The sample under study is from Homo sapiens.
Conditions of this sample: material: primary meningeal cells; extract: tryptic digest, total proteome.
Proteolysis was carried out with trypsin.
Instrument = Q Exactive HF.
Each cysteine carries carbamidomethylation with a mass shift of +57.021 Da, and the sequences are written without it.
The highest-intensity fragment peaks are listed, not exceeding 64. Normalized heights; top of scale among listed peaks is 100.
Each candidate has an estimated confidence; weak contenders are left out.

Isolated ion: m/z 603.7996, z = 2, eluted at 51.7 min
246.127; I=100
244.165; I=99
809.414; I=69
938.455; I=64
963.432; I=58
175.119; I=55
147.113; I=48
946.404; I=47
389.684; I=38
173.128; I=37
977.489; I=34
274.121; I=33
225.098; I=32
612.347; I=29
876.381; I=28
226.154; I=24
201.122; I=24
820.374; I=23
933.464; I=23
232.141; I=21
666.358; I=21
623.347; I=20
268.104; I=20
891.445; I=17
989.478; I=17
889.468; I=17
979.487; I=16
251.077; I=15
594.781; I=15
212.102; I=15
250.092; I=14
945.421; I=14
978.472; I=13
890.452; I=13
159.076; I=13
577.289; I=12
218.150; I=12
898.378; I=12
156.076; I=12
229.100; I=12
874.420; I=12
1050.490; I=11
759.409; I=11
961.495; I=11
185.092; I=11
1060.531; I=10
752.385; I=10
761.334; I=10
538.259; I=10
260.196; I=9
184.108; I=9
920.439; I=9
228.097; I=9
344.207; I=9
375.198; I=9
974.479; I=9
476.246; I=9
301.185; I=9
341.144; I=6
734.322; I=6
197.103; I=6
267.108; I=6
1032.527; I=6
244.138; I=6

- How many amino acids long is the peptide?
  Residues: 10.

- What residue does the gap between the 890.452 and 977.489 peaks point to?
  Here the gap is 87.037, a match for serine (S) with its residue mass of 87.032.

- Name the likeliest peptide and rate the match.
  1) QTSMFPRDPK: 0.99

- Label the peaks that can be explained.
  147.113 (y1+), 244.165 (y2+), 612.347 (y5+), 759.409 (y6+), 890.452 (y7+), 977.489 (y8+), 963.432 (b8+), 226.154 (y2-H2O+), 1060.531 (y9-H2O+), 212.102 (b2-H2O+), 945.421 (b8-H2O+), 946.404 (b8-NH3+)